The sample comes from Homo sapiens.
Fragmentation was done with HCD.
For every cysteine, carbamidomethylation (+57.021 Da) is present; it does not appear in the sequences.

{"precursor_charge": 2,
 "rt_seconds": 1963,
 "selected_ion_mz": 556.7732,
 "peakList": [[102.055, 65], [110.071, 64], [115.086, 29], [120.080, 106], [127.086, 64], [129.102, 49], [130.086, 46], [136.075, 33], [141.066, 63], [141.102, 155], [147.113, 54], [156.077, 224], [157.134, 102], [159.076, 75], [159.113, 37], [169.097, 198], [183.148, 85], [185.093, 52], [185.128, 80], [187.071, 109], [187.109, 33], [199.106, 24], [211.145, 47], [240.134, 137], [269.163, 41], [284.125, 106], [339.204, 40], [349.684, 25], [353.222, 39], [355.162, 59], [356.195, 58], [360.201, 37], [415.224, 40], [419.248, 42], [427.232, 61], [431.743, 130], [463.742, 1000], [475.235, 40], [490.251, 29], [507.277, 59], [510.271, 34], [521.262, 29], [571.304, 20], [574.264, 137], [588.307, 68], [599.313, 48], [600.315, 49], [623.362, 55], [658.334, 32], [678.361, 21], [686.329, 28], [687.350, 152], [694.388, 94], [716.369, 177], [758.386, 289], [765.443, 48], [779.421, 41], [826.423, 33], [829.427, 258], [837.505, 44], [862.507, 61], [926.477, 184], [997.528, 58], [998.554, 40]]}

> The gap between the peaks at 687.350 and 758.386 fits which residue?
Gap: 71.036 | Match: alanine (A) | Residue mass: 71.037

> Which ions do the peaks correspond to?
y1 +H 156.077
y2 +L 269.163
y3 +S 356.195
y4 +A 427.232
y5 +M[+15.9949] 574.264
y6 +L 687.350
y7 +A 758.386
y8 +A 829.427
y9 +P 926.477
y9^2 463.742
y10^2 +D 521.262
b2 +AD 187.071
b3 +P 284.125
b4 +A 355.162
y5-CH4SO 510.271
y7-CH4SO 694.388
y9-CH4SO^2 431.743
a2 159.076
int. PA-CO 141.102
int. AL-CO 157.134
int. PA 169.097
int. AL 185.128
int. PAA 240.134
imm. H 110.071

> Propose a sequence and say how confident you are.
1) ADPAALM[+15.9949]ASLH [99%]

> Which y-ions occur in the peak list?
y1, y2, y3, y4, y5, y6, y7, y8, y9 and y10.

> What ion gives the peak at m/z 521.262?
It is y10^2 at m/z 521.262: the last 10 residues (DPAALMASLH), charge 2+.